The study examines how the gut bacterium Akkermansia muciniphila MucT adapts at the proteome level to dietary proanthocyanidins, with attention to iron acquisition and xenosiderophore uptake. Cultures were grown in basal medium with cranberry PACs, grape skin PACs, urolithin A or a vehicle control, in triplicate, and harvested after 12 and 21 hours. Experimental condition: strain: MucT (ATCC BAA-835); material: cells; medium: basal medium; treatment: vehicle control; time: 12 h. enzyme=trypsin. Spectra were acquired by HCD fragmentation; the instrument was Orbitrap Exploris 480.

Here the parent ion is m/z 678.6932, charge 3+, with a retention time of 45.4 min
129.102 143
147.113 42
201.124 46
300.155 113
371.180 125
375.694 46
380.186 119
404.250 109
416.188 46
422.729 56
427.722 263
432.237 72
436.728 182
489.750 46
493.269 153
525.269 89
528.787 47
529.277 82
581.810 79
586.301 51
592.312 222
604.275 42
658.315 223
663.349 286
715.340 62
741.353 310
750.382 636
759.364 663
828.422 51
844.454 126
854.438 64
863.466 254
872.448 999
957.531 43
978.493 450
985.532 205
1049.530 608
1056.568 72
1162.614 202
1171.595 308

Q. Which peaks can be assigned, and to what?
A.
872.448  b8+
759.364  b7+
750.382  y7+
1049.530  y10+
978.493  y9+
741.353  b7-H2O+
1171.595  b11+
663.349  y6+
427.722  b8-H2O++
863.466  y8+
658.315  b6+
592.312  y5+
985.532  b9+
1162.614  y11+
436.728  b8++
493.269  b9++
129.102  y1-H2O+
844.454  a8+
371.180  b7-H2O++
380.186  b7++
300.155  int LAD
404.250  y3+
525.269  y10++
529.277  b5+
581.810  y11++
432.237  y8++
1056.568  b10+
854.438  b8-H2O+
586.301  b11++
528.787  b10++
416.188  b4+
489.750  y9++
201.124  int LS
375.694  y7++
957.531  a9+
147.113  y1+

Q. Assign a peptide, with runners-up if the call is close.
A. SRGDLETLLADLSAGMKEK
Confidence in the match: 0.99